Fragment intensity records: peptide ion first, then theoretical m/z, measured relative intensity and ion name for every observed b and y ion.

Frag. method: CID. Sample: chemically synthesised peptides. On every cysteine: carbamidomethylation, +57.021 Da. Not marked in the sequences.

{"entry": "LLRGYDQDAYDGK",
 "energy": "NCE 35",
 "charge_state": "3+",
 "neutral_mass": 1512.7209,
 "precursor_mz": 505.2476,
 "mz_values": [147.11,160.08,192.14,204.13,227.18,277.13,302.18,319.16,334.65,359.70,383.28,398.68,423.73,440.30,456.19,481.24,482.22,516.76,537.72,553.26,566.23,598.29,603.36,644.28,655.80,668.29,684.31,700.83,718.39,796.35,846.45,911.37,961.47,1032.51,1131.46],
 "intensity_values": [0.015,0.005,0.003,0.222,0.067,0.046,0.074,0.157,0.073,0.524,0.062,0.172,0.400,0.226,0.045,1.000,0.902,0.170,0.018,0.728,0.019,0.087,0.144,0.373,0.576,0.924,0.087,0.134,0.255,0.122,0.052,0.018,0.026,0.024,0.001],
 "ion": ["y(1)","y(3)++","b(3)++","y(2)","b(2)","y(5)++","b(5)++","y(3)","y(6)++","b(6)++","b(3)","y(7)++","b(7)++","b(4)","y(8)++","b(8)++","y(4)","b(9)++","y(9)++","y(5)","y(10)++","b(10)++","b(5)","y(11)++","b(11)++","y(6)","b(12)++","y(12)++","b(6)","y(7)","b(7)","y(8)","b(8)","b(9)","y(10)"]}

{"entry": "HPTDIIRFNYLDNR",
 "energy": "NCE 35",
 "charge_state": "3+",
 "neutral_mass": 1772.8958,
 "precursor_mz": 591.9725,
 "mz_values": [175.12,202.60,226.10,235.12,259.14,289.16,336.17,339.18,397.69,404.19,417.24,451.19,471.23,517.27,549.28,564.28,605.82,629.32,662.36,677.36,680.34,685.86,743.38,770.40,794.38,818.93,833.46,941.45,980.53,1094.57,1097.55],
 "intensity_values": [0.025,0.005,0.014,0.381,0.013,0.425,0.006,0.010,0.015,0.019,0.035,0.024,0.031,0.063,0.070,0.737,0.033,0.036,0.162,0.034,0.026,0.034,0.379,0.622,0.026,1.000,0.013,0.026,0.009,0.001,0.004],
 "ion": ["y(1)","y(3)++","b(4)++","b(2)","y(4)++","y(2)","b(3)","b(6)++","y(6)++","y(3)","b(7)++","b(4)","y(7)++","y(4)","y(8)++","b(5)","y(9)++","b(10)++","y(10)++","b(6)","y(5)","b(11)++","b(12)++","y(12)++","y(6)","y(13)++","b(7)","y(7)","b(8)","b(9)","y(8)"]}

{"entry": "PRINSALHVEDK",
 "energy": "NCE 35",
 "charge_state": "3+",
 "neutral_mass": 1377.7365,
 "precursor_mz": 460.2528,
 "mz_values": [147.11,184.13,196.09,241.15,254.16,262.14,284.66,314.16,320.18,367.25,370.70,391.18,406.22,445.25,449.74,481.29,490.25,494.79,506.76,559.31,563.30,568.32,616.82,627.31,639.36,641.35,740.39,752.44,811.43,889.50,898.46],
 "intensity_values": [0.122,0.008,0.004,0.025,0.024,0.325,0.040,0.280,0.068,0.034,0.373,0.080,0.066,0.483,0.015,0.154,0.284,0.295,0.011,0.642,0.024,0.127,1.000,0.339,0.289,0.064,0.172,0.392,0.011,0.023,0.001],
 "ion": ["y(1)","b(3)++","y(3)++","b(4)++","b(2)","y(2)","b(5)++","y(5)++","b(6)++","b(3)","y(6)++","y(3)","y(7)++","b(8)++","y(8)++","b(4)","y(4)","b(9)++","y(9)++","b(10)++","y(10)++","b(5)","b(11)++","y(5)","b(6)","y(11)++","y(6)","b(7)","y(7)","b(8)","y(8)"]}

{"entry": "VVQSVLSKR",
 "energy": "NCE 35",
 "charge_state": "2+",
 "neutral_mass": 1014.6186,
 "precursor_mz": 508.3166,
 "mz_values": [175.12,199.14,252.17,303.21,327.20,345.22,390.25,409.25,414.23,458.78,503.33,513.30,602.40,626.39,689.43,713.42,817.49,841.51,916.56],
 "intensity_values": [0.592,0.272,0.025,0.455,0.204,0.076,0.432,0.987,0.113,0.634,0.555,0.035,0.273,0.087,1.000,0.463,0.938,0.419,0.025],
 "ion": ["y(1)","b(2)","y(4)++","y(2)","b(3)","y(6)++","y(3)","y(7)++","b(4)","y(8)++","y(4)","b(5)","y(5)","b(6)","y(6)","b(7)","y(7)","b(8)","y(8)"]}

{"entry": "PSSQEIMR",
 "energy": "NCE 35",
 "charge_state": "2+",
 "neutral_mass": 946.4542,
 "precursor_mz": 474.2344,
 "mz_values": [175.12,185.09,272.12,306.16,338.68,382.19,400.18,419.24,529.23,548.29,642.31,676.34,763.38,773.35,850.41],
 "intensity_values": [0.111,0.235,0.038,0.155,0.011,0.070,0.069,0.247,0.062,0.305,0.072,0.207,1.000,0.083,0.664],
 "ion": ["y(1)","b(2)","b(3)","y(2)","y(5)++","y(6)++","b(4)","y(3)","b(5)","y(4)","b(6)","y(5)","y(6)","b(7)","y(7)"]}

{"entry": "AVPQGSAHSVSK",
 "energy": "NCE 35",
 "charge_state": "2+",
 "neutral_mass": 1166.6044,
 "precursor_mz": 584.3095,
 "mz_values": [171.11,234.14,268.17,333.21,358.19,374.69,386.70,396.22,418.21,420.25,450.73,453.25,499.26,511.26,540.28,548.79,557.30,611.31,628.34,715.37,748.37,772.39,835.41,900.45,934.47,997.51,1021.51],
 "intensity_values": [0.002,0.003,0.001,0.001,0.001,0.001,0.001,0.001,0.001,0.006,0.003,0.002,1.000,0.001,0.001,0.003,0.004,0.002,0.003,0.004,0.004,0.021,0.002,0.004,0.006,0.038,0.001],
 "ion": ["b(2)","y(2)","b(3)","y(3)","y(7)++","b(8)++","y(8)++","b(4)","b(9)++","y(4)","y(9)++","b(5)","y(10)++","b(11)++","b(6)","y(11)++","y(5)","b(7)","y(6)","y(7)","b(8)","y(8)","b(9)","y(9)","b(10)","y(10)","b(11)"]}

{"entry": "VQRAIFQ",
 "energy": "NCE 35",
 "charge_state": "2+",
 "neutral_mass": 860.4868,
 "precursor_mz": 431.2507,
 "mz_values": [147.08,228.13,228.14,284.68,294.14,317.69,358.22,381.72,384.24,407.23,455.27,478.27,568.36,634.37,715.42,762.43],
 "intensity_values": [0.291,0.117,0.117,0.003,0.852,0.001,0.036,0.040,0.088,0.045,0.076,0.048,1.000,0.337,0.946,0.057],
 "ion": ["y(1)","b(2)","b(4)++","b(5)++","y(2)","y(5)++","b(6)++","y(6)++","b(3)","y(3)","b(4)","y(4)","b(5)","y(5)","b(6)","y(6)"]}

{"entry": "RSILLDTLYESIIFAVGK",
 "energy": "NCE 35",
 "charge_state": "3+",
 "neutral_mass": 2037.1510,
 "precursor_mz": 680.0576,
 "mz_values": [204.13,244.14,261.16,292.20,303.20,357.22,374.24,374.24,400.24,417.76,456.78,470.31,482.28,521.31,538.31,563.81,583.39,602.83,620.35,634.39,646.35,670.88,698.42,702.89,728.39,747.48,759.43,799.47,832.97,834.51,841.47,868.49,898.02,912.55,918.02,941.53,946.53,963.55,1075.61,1126.61,1204.66,1239.70,1291.69,1404.77,1455.77,1517.86,1735.96],
 "intensity_values": [0.085,0.012,0.011,0.004,0.099,0.009,0.177,0.177,0.034,0.017,0.094,0.030,0.026,0.385,0.192,0.179,0.055,0.224,0.032,0.653,0.241,0.231,0.048,0.213,0.019,0.141,0.383,0.122,0.299,0.265,0.016,0.451,0.019,0.300,1.000,0.006,0.109,0.187,0.033,0.167,0.019,0.004,0.015,0.014,0.002,0.002,0.001],
 "ion": ["y(2)","b(2)","y(5)++","b(5)++","y(3)","b(3)","y(4)","y(7)++","b(7)++","y(8)++","b(8)++","b(4)","y(9)++","y(5)","b(9)++","y(10)++","b(5)","b(10)++","y(11)++","y(6)","b(11)++","y(12)++","b(6)","b(12)++","y(13)++","y(7)","b(13)++","b(7)","b(14)++","y(8)","y(15)++","b(15)++","y(16)++","b(8)","b(16)++","y(17)++","b(17)++","y(9)","b(9)","y(10)","b(10)","y(11)","b(11)","b(12)","y(13)","b(13)","b(15)"]}

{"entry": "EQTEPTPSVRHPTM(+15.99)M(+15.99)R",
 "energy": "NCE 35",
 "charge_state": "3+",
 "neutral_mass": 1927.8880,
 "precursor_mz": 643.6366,
 "mz_values": [235.10,258.11,334.15,359.16,469.19,480.73,488.20,563.28,570.24,573.78,585.25,622.31,631.81,667.29,672.83,680.34,686.30,721.36,730.86,783.35,785.88,804.35,804.38,836.40,870.38,877.90,900.43,960.45,969.45,1059.52,1125.55,1262.61,1344.65],
 "intensity_values": [0.001,0.012,0.012,0.004,0.005,0.007,0.011,0.006,0.007,0.007,0.008,0.132,0.380,0.014,0.019,0.006,0.005,1.000,0.003,0.002,0.076,0.021,0.021,0.205,0.002,0.005,0.012,0.001,0.001,0.001,0.001,0.001,0.001],
 "ion": ["y(3)++","b(2)","y(5)++","b(3)","y(3)","y(7)++","b(4)","b(10)++","y(4)","y(9)++","b(5)","y(10)++","b(11)++","y(5)","y(11)++","b(12)++","b(6)","y(12)++","b(13)++","b(7)","y(13)++","y(6)","b(14)++","y(14)++","b(8)","b(15)++","y(15)++","y(7)","b(9)","y(8)","b(10)","b(11)","y(11)"]}

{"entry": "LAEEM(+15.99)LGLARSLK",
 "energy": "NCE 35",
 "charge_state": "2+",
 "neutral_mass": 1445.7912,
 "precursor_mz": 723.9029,
 "mz_values": [260.20,314.17,344.23,347.23,429.28,443.21,503.33,550.79,567.32,574.37,590.25,594.31,631.84,650.85,667.36,687.45,703.33,744.47,760.35,857.56,873.44,944.48,1004.59,1100.58,1133.63,1187.61,1262.68,1300.69],
 "intensity_values": [0.074,0.023,0.032,0.045,0.042,0.042,0.203,0.047,0.326,1.000,0.159,0.075,0.418,0.141,0.250,0.266,0.257,0.332,0.045,0.214,0.227,0.032,0.153,0.105,0.063,0.094,0.046,0.351],
 "ion": ["y(2)","b(3)","y(6)++","y(3)","y(8)++","b(4)","y(4)","b(10)++","y(10)++","y(5)","b(5)","b(11)++","y(11)++","b(12)++","y(12)++","y(6)","b(6)","y(7)","b(7)","y(8)","b(8)","b(9)","y(9)","b(10)","y(10)","b(11)","y(11)","b(12)"]}

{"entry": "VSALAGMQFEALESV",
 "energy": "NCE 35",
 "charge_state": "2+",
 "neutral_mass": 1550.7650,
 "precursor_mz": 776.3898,
 "mz_values": [258.14,334.16,371.23,442.27,447.24,499.29,518.28,630.33,647.32,758.39,794.39,905.45,922.45,1034.50,1053.49,1105.53,1110.51,1181.55,1218.62,1294.63,1347.66,1434.69],
 "intensity_values": [0.013,0.092,0.067,0.136,0.066,0.057,0.126,0.353,0.154,1.000,0.182,0.136,0.269,0.242,0.048,0.211,0.197,0.207,0.350,0.051,0.499,0.015],
 "ion": ["b(3)","y(3)","b(4)","b(5)","y(4)","b(6)","y(5)","b(7)","y(6)","b(8)","y(7)","b(9)","y(8)","b(10)","y(9)","b(11)","y(10)","y(11)","b(12)","y(12)","b(13)","b(14)"]}

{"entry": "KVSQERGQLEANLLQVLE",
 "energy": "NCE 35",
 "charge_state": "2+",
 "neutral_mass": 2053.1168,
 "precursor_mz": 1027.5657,
 "mz_values": [315.20,360.21,443.26,488.27,513.79,572.30,578.31,601.36,670.85,714.44,727.39,728.40,783.93,785.43,828.48,847.96,897.50,899.52,913.48,954.04,963.52,1026.57,1028.56,1141.65,1155.61,1226.65,1269.70,1326.73,1340.69,1453.78,1482.83,1566.86,1611.87,1694.92,1739.93,1793.99,1826.96,1907.07,1926.03],
 "intensity_values": [0.007,0.005,0.005,0.049,0.008,0.020,0.012,0.023,0.052,0.029,0.156,0.081,0.405,0.045,0.015,0.514,0.037,0.028,0.139,1.000,0.027,0.034,0.009,0.017,0.335,0.235,0.012,0.021,0.158,0.208,0.051,0.357,0.016,0.025,0.009,0.005,0.023,0.001,0.006],
 "ion": ["b(3)","y(3)","b(4)","y(4)","b(9)++","b(5)","b(10)++","y(5)","b(12)++","y(6)","b(13)++","b(6)","b(14)++","b(7)","y(7)","b(15)++","b(16)++","y(8)","b(8)","b(17)++","y(17)++","b(9)","y(9)","y(10)","b(10)","b(11)","y(11)","y(12)","b(12)","b(13)","y(13)","b(14)","y(14)","b(15)","y(15)","b(16)","y(16)","b(17)","y(17)"]}

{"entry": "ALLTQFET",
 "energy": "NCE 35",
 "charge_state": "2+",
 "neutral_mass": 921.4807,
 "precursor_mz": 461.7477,
 "mz_values": [185.13,249.11,298.21,396.18,399.26,524.24,527.32,625.28,674.39,738.37,803.43,851.45],
 "intensity_values": [1.000,0.054,0.528,0.606,0.275,0.199,0.676,0.448,0.102,0.772,0.200,0.002],
 "ion": ["b(2)","y(2)","b(3)","y(3)","b(4)","y(4)","b(5)","y(5)","b(6)","y(6)","b(7)","y(7)"]}

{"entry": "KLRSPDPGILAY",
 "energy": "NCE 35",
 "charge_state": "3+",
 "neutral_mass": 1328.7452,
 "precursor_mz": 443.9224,
 "mz_values": [182.08,242.19,243.16,253.12,349.20,366.20,398.29,426.24,479.29,482.78,485.32,536.31,539.32,544.79,574.84,582.37,601.33,633.36,697.40,748.39,845.44,851.47],
 "intensity_values": [0.290,0.005,0.003,0.106,0.012,0.019,0.010,0.083,0.002,0.044,0.001,0.005,0.303,0.050,1.000,0.003,0.011,0.007,0.010,0.001,0.001,0.001],
 "ion": ["y(1)","b(2)","b(4)++","y(2)","b(6)++","y(3)","b(3)","b(8)++","y(4)","b(9)++","b(4)","y(5)","b(10)++","y(10)++","b(11)++","b(5)","y(11)++","y(6)","b(6)","y(7)","y(8)","b(8)"]}